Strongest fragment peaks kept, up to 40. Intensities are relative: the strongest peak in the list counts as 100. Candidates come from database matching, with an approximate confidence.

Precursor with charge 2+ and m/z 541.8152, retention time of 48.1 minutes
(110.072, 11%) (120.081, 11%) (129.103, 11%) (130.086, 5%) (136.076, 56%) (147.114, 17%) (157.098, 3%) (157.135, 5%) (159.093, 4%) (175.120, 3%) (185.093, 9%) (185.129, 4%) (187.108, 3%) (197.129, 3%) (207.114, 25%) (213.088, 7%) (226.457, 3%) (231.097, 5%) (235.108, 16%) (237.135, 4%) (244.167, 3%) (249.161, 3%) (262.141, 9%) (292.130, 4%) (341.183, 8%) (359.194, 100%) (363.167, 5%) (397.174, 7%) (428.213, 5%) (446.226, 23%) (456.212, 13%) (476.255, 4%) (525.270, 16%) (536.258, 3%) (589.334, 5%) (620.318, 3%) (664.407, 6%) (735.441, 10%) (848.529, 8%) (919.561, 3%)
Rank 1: YALAYQLLK
Confidence: 99%
PTMs: none | Theoretical neutral mass: 1081.6172 Da | Backbone bonds with an ion: 5 of 8 | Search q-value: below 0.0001 | Observed mass: 1081.616 Da | Order not shown by the fragments: Y5-L8
Peaks accounted for:
y1-H2O+: 129.103
y1-NH3+: 130.086
imm. Y: 136.076
y1+: 147.114
a2+: 207.114
b2+: 235.108
internal AYQ: 363.167
internal LAYQ: 476.255
y5+: 664.407
y6+: 735.441
y7+: 848.529
y8+: 919.561

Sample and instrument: The protein sample was treated with trypsin for digestion. The experiment used HCD for fragmentation.